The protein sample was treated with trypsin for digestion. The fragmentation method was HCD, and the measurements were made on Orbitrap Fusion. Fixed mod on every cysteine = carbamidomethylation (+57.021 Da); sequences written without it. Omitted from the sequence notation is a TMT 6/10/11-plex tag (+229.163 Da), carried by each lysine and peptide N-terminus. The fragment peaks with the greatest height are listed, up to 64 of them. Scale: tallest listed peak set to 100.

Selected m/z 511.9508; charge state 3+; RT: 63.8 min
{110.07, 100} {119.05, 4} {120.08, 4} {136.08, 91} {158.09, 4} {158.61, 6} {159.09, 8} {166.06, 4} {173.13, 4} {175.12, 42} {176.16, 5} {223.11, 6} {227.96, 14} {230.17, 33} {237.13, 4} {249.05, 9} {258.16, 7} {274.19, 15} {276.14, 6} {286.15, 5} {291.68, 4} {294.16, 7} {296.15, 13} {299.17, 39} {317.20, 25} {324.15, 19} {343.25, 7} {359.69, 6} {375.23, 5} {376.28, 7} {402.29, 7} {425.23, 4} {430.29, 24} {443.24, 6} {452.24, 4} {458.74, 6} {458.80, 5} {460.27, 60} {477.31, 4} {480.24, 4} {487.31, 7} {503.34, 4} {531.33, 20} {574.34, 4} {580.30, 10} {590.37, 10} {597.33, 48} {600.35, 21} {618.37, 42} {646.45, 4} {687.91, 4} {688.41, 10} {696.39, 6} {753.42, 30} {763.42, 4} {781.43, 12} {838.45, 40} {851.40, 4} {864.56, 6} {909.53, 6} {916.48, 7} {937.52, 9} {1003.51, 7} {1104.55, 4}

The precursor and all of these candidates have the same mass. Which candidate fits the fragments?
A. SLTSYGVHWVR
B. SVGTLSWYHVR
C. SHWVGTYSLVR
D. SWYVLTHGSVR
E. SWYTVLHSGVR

SLTSYGVHWVR, labeled A. Matches among the b and y ions: 18 for A, 4 for B, 3 for C, 3 for D and 3 for E.

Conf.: secure
Assigned peaks:
110.07: imm(H)
136.08: imm(Y)
158.09: y1-NH3
159.09: imm(W)
175.12: y1
230.17: intact tag
237.13: internal-VH
258.16: internal-WV-CO
274.19: y2
286.15: internal-WV
294.16: internal-GVH
296.15: internal-HW-CO
299.17: y4++
317.20: b1
324.15: internal-HW
402.29: a2
430.29: b2
443.24: y3-NH3
458.74: y7++
460.27: y3
480.24: internal-GVHW
503.34: a3
531.33: b3
580.30: y4-NH3
590.37: a4
597.33: y4
600.35: b4-H2O
618.37: b4
696.39: y5
753.42: y6
763.42: b5-H2O
781.43: b5
838.45: b6
909.53: a7
916.48: y7
937.52: b7
1003.51: y8
1104.55: y9